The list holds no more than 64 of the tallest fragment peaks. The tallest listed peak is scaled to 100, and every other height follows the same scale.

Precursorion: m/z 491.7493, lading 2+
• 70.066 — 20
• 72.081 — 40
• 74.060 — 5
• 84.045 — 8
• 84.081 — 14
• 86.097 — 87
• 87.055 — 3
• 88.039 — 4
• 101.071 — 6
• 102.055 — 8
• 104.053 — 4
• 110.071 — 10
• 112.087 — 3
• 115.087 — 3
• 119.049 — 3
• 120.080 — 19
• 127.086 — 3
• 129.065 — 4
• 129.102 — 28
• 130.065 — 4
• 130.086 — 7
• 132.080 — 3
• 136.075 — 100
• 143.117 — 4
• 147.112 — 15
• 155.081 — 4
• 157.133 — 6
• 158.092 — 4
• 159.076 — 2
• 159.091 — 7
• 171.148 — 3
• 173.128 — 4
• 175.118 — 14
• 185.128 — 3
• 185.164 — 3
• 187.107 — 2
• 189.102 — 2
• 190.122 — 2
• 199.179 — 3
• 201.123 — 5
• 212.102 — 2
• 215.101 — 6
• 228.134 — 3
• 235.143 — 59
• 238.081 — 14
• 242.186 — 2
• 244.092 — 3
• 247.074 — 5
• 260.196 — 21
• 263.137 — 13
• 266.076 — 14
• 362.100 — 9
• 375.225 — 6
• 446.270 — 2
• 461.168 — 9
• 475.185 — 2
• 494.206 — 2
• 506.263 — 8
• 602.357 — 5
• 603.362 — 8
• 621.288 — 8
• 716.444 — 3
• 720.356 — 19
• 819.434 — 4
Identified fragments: y1 at 147.112, y2 at 260.196, y3 at 375.225, y4 at 506.263, y5 at 621.288, y6 at 720.356, b2 at 263.137, y1-H2O at 129.102, y1-NH3 at 130.086, y2-H2O at 242.186, a2 at 235.143, internal VD-CO at 187.107, internal VD at 215.101, internal DM at 247.074, internal DMD at 362.100, internal VDMD at 461.168, internal DMDL at 475.185, immonium V at 72.081, immonium K-NH3 at 84.081, immonium L/I at 86.097, immonium D at 88.039, immonium M at 104.053, immonium Y at 136.075
Best candidate: YVVDMDLK
Certainty: very high
PTMs: none
Chemical formula: C44H71N9O14S
Theoretical neutral mass: 981.4841 Da
Precursor mass error: -0.1 ppm
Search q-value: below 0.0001
Protein: KOW domain-containing protein (PHATRDRAFT_17846, B7FQQ4)
Residues: 85-92
Protein's organism: Phaeodactylum tricornutum
Observed mass: 981.484 Da
Order taken from the database: Y1-V2

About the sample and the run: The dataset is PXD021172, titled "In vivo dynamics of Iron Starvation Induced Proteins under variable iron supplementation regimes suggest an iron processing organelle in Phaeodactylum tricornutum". Sampled organism(s): Phaeodactylum tricornutum. Sample conditions: material: cells. Protease: trypsin. Which instrument? Q Exactive Plus.